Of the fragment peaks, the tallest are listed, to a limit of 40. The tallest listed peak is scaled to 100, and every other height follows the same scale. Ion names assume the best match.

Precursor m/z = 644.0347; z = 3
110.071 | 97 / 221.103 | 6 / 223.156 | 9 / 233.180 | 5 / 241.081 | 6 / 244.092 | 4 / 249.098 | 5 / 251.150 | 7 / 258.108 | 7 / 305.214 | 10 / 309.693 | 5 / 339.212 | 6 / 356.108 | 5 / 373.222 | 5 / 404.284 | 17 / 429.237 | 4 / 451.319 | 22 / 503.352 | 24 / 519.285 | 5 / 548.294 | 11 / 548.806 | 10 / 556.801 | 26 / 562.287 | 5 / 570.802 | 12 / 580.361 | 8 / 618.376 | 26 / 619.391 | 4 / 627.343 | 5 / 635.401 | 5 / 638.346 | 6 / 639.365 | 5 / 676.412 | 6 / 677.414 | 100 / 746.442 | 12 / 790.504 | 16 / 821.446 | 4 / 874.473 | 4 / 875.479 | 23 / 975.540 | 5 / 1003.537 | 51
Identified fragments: 451.319 y(1) +K(tmtpro), 580.361 y(2) +E, 677.414 y(3) +P, 339.212 y(3)++, 790.504 y(4) +L, 404.284 b(1) +(tmtpro)-V, 503.352 b(2) +V, 618.376 b(3) +D, 746.442 b(4) +Q, 875.479 b(5) +E, 1003.537 b(6) +Q, 570.802 b(7)++ +H, 627.343 b(8)++ +L, 562.287 b(7)-NH3++, 975.540 a(6), 223.156 internal HL-CO, 244.092 internal DQ, 251.150 internal HL, 258.108 internal QE, 110.071 Imm-H, 305.214 tag ion
Match: (tmtpro)-VVDQEQHLPEK(tmtpro)
Estimated confidence: very high, 99%
PTMs: a TMTpro tag on the N-terminus and a TMTpro tag on K11
Chemical formula: C73[13C]14H142N18[15N]4O26
Calculated mass: 1929.0817 Da
Matched intensity: 78%
Cleavages seen: 10 of 10
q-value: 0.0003
Observed mass: 1929.082 Da
Stretches of unproven order: none

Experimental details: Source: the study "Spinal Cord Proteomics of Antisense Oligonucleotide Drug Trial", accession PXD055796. Taxonomy: Homo sapiens. Post-mortem spinal cord tissue from C9orf72 ALS patients treated with the antisense oligonucleotide BIIB078, untreated C9orf72 ALS cases and controls was profiled by global proteomics to assess target engagement and proteome changes. Samples were TMT-multiplexed in two batches, each fractionated offline by high-pH reversed-phase chromatography. Recorded for this sample: run type: fraction series; material: spinal cord tissue; extract: high-pH reversed-phase peptide fraction; fraction: 62. Protease used: trypsin. These are HCD spectra acquired on Orbitrap Astral.